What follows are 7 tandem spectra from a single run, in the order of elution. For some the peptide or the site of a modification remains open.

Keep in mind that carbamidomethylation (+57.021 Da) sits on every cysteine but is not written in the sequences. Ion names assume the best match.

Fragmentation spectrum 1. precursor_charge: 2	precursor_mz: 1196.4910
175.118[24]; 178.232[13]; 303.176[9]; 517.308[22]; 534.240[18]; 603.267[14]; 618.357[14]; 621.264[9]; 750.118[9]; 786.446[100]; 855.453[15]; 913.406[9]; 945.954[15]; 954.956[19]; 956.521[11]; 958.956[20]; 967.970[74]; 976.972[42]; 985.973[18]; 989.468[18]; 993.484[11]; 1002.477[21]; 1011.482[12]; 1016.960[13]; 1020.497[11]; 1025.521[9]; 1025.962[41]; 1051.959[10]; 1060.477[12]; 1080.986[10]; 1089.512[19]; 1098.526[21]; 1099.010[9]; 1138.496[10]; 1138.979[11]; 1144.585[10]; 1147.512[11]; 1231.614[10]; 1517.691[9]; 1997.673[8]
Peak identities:
- y1 +R, 175.12
- y2 +Q, 303.18
- y4 +TL, 517.31
- y5 +T, 618.36
- y7 +PA, 786.45
- y14, 1517.69
- y18^2+, 913.41
- y21^2+ +PGA, 1025.96
- y9-98, 956.52
- y11-98, 1144.59
- y12-98, 1231.61
- y21-98^2+, 976.97
- y21-18^2+, 1016.96
- y22-98^2+, 1060.48
- parent-98^2+, 1147.51
Peptide call: SSS(ph)PGAGGGHSTSTSTS(ph)PATTLQR
ID confidence: good
PTMs: phosphorylation on S3 and phosphorylation on S17
Intensity explained: 46%
Cleavages seen: 8 of 23
Taxon: Mus musculus

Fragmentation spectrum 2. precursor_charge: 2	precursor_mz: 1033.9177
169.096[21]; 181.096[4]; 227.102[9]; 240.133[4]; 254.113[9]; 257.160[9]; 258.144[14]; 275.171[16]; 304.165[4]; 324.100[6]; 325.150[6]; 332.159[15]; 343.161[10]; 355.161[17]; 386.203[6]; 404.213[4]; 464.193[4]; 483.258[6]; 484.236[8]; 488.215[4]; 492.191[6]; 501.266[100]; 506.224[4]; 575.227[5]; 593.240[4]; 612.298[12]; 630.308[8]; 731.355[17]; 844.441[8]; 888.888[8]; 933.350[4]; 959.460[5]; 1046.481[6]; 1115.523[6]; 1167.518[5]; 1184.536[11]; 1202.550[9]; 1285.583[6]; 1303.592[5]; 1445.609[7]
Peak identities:
- y2 +QK, 275.17
- y3 +E, 404.21
- y4 +P, 501.27
- y5 +E, 630.31
- y6 +T, 731.36
- y7 +I, 844.44
- y8 +D, 959.46
- b4, 343.16
- b5 +Y, 506.22
- y2-18, 257.16
- y2-17, 258.14
- y3-18, 386.20
- y4-18, 483.26
- y4-17, 484.24
- y5-18, 612.30
- y10-98, 1115.52
- y11-98, 1202.55
- y12-98, 1303.59
- b3-18, 254.11
- b4-18, 325.15
- b5-18, 488.22
- int(PA), 169.10
- int(EP), 227.10
- int(YC), 324.10
- int(PAY), 332.16
- int(PEQ), 355.16
- int(PAYC), 492.19
- int(PAYCT), 593.24
Peptide call: SSPAYCTSS(ph)SDITEPEQK
ID confidence: tentative
Runners-up: SSPAYCTS(ph)SSDITEPEQK [speculative]; SSPAYCTSSS(ph)DITEPEQK [speculative]
Same sequence; the site is what is uncertain.
Taxon: Mus musculus

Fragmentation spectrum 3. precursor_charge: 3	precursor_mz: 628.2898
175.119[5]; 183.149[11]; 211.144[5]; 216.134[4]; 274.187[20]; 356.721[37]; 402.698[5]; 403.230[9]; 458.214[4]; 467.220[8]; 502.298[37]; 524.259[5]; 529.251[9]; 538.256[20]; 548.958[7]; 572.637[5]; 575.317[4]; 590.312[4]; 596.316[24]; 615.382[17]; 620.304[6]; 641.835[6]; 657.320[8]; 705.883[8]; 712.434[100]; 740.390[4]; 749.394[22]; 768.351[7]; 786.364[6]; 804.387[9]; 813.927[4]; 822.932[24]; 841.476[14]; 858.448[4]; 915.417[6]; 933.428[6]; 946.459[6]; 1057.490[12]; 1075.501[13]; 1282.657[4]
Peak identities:
- y1 +R, 175.12
- y9, 933.43
- y9^2+, 467.22
- y11 +AA, 1075.50
- y11^2+, 538.26
- y9-18, 915.42
- y9-18^2+, 458.21
- y11-18, 1057.49
- y11-18^2+, 529.25
Peptide call: RNTT(ph)PTGAAPPAGM(ox)TSTR
ID confidence: tentative
Runners-up: RNT(ph)TPTGAAPPAGM(ox)TSTR [speculative]; RNTTPT(ph)GAAPPAGM(ox)TSTR [speculative]
Same sequence; the site is what is uncertain.

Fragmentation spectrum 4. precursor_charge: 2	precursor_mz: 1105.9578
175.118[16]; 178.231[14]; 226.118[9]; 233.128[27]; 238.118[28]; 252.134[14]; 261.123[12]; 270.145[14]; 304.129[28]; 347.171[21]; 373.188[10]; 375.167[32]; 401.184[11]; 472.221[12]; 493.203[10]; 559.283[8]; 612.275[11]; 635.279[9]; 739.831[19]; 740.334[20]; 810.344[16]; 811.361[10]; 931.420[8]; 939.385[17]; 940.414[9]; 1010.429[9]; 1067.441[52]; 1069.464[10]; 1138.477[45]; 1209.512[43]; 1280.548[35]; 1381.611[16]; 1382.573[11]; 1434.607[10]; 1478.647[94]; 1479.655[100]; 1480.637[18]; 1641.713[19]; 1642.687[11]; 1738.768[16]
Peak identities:
- y1 +R, 175.12
- y7, 810.34
- y8 +E, 939.39
- y9 +A, 1010.43
- y10 +G, 1067.44
- y11 +A, 1138.48
- y12 +A, 1209.51
- y13 +A, 1280.55
- y14 +T, 1381.61
- y15 +P, 1478.65
- y15^2+, 739.83
- y16 +Y, 1641.71
- y17 +P, 1738.77
- b3-98, 304.13
- b4-98, 375.17
- b5-98, 472.22
- b6-98, 635.28
- int(PY-28), 233.13
- int(PTA-18), 252.13
- int(PY), 261.12
- int(PTA), 270.15
- y15^2+ isotope, 740.33
- y15 isotope, 1479.66
Peptide call: SFS(ph)APYPTAAAGAETCSSAER
ID confidence: tentative
Runners-up: S(ph)FSAPYPTAAAGAETCSSAER [tentative]
Same sequence; the site is what is uncertain.
Taxon: Mus musculus

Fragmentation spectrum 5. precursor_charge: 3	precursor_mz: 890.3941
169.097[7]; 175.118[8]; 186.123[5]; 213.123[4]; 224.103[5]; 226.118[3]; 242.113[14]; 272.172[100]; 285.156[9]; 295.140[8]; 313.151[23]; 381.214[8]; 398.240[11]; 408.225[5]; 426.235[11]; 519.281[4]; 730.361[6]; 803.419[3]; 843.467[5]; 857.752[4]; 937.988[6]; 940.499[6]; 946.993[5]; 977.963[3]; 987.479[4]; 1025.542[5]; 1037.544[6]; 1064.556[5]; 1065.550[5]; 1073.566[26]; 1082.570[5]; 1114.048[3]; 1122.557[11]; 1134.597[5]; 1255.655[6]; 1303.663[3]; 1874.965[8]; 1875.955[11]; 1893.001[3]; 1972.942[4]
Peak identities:
- y6, 730.36
- y8 +PL, 940.50
- y9 +P, 1037.54
- y9^2+, 519.28
- y10 +P, 1134.60
Peptide call: SSQSLEEKSQS(ph)PS(ph)PPPLPEDLEK
ID confidence: speculative
Runners-up: S(ph)SQSLEEKSQS(ph)PSPPPLPEDLEK [speculative]; S(ph)SQSLEEKSQSPS(ph)PPPLPEDLEK [speculative]; SSQS(ph)LEEKSQS(ph)PSPPPLPEDLEK [speculative]
Same sequence; the site is what is uncertain.

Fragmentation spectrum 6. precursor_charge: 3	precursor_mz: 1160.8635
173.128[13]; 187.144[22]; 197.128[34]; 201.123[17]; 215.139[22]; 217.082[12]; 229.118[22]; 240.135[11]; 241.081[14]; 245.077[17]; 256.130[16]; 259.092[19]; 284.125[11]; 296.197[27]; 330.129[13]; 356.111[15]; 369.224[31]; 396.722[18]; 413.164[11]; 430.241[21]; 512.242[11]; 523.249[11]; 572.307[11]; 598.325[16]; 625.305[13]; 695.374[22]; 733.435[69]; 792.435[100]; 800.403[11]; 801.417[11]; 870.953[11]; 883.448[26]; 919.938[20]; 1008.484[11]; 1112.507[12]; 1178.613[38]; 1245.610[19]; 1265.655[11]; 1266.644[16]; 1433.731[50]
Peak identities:
- y4, 430.24
- y6 +PA, 598.33
- y7 +P, 695.37
- y8 +P, 792.44
- y8^2+, 396.72
- y12, 1178.61
- y13 +S, 1265.66
- y15 +PA, 1433.73
- b6, 572.31
- b8 +DL, 800.40
- b9-98, 883.45
- int(APA), 240.14
- int(PAS), 256.13
Peptide call: KGTTPSDLT(ph)PDDS(ph)PLQSFPASPTSTPPPAPASR
ID confidence: tentative
Runners-up: KGTTPSDLT(ph)PDDSPLQS(ph)FPASPTSTPPPAPASR [speculative]; KGTTPSDLTPDDS(ph)PLQS(ph)FPASPTSTPPPAPASR [speculative]
Same sequence; the site is what is uncertain.
Taxon: Mus musculus

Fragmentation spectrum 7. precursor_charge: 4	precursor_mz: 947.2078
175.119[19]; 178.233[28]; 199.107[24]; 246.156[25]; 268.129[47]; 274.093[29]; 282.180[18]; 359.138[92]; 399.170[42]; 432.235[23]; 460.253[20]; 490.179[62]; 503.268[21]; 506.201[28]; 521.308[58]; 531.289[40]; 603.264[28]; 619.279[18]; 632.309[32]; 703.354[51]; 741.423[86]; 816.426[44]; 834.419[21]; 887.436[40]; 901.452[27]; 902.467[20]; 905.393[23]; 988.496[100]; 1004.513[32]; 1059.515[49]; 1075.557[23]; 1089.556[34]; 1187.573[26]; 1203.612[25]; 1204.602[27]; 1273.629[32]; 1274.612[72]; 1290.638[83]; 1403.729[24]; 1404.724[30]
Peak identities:
- y1 +R, 175.12
- y4 +GLD, 460.25
- y5 +A, 531.29
- y7 +PL, 741.42
- y8 +C, 901.45
- y9 +S, 988.50
- y10 +A, 1059.52
- y11 +Q, 1187.57
- y12 +S, 1274.61
- b5, 506.20
- b6 +I, 619.28
- b6-98, 521.31
- int(PAI), 282.18
Peptide call: AVS(ph)PAIPSAPLYEEITYSGISDGLSQASCPLAGLDR
ID confidence: good
PTMs: phosphorylation on S3
Intensity explained: 37%
Cleavages seen: 11 of 35
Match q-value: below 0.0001
Taxon: Mus musculus

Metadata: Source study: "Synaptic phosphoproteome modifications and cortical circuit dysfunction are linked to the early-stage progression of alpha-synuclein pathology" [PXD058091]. Origin (species): Mus musculus. Recorded for this sample: strain: C57; material: sensorimotor cortex homogenate; treatment: alpha-synuclein preformed fibrils; time: 3 months post-injection; extract: phosphopeptide enrichment (PolyMAC). The proteins were cleaved with trypsin. MS/MS on Orbitrap Fusion Lumos, fragmentation by HCD.